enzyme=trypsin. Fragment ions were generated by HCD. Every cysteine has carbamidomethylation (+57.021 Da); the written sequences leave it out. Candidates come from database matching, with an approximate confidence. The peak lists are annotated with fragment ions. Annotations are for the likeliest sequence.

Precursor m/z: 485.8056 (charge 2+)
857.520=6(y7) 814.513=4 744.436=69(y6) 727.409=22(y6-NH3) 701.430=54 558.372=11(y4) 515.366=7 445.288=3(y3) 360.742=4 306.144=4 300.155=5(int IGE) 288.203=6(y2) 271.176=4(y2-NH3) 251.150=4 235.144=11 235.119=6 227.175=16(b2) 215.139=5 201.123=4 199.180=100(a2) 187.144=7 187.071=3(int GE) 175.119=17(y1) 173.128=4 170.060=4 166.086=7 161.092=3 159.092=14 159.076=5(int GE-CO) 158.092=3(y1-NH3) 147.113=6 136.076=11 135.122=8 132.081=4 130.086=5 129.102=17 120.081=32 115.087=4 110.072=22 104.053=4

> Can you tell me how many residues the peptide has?
Number of residues: 8.

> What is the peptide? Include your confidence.
LIGELR[Deamidated]LR, high

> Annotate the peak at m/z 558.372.
m/z 558.372 is labelled y4, which refers to the last 4 residues (LRLR), charge 1+.

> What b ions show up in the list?
b2.